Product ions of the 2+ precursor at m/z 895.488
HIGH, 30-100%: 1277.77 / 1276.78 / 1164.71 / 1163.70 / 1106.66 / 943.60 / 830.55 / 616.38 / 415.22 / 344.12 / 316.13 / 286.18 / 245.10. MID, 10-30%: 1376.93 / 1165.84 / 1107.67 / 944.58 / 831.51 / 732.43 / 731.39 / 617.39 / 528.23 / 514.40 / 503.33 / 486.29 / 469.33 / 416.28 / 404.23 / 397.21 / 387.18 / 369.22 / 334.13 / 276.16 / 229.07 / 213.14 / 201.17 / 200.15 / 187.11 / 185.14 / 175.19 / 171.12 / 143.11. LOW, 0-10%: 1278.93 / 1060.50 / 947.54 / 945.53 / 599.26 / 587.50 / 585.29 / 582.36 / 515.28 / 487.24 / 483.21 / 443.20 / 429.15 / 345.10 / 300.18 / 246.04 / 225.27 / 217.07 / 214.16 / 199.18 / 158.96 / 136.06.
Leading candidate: VADEVLGYIVDIVGATR
P(correct): 0.99
Modifications: none
Molecular formula: C80H132N20O26
Explained intensity: 69%
Bonds covered: 14 of 16
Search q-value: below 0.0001
Neutral mass: 1788.961 Da
Peak annotations:
136.06 immonium Y
143.11 a2
171.12 b2
175.19 y1
276.16 y2
286.18 b3
387.18 a4
397.21 b4-H2O
404.23 y4
415.22 b4
416.28 b4 M+1
486.29 a5 or y5-NH3
503.33 y5
514.40 b5
515.28 b5 M+1
582.36 y11(2+)
616.38 y6
617.39 y6 M+1
731.39 y7
732.43 y7 M+1
830.55 y8
831.51 y8 M+1
943.60 y9
944.58 y9 M+1
1106.66 y10
1107.67 y10 M+1
1163.70 y11
1164.71 y11 M+1
1276.78 y12
1277.77 y12 M+1

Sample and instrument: The sample was taken from Mycolicibacterium smegmatis. Recorded for this sample: material: whole cells; medium: Middlebrook 7H9; time: mid-exponential phase (OD600 0.8); genotype: wild type. Enzyme used for proteolysis: trypsin. Spectra were acquired on Orbitrap Fusion. Expect fragment mass errors of up to 0.5 m/z.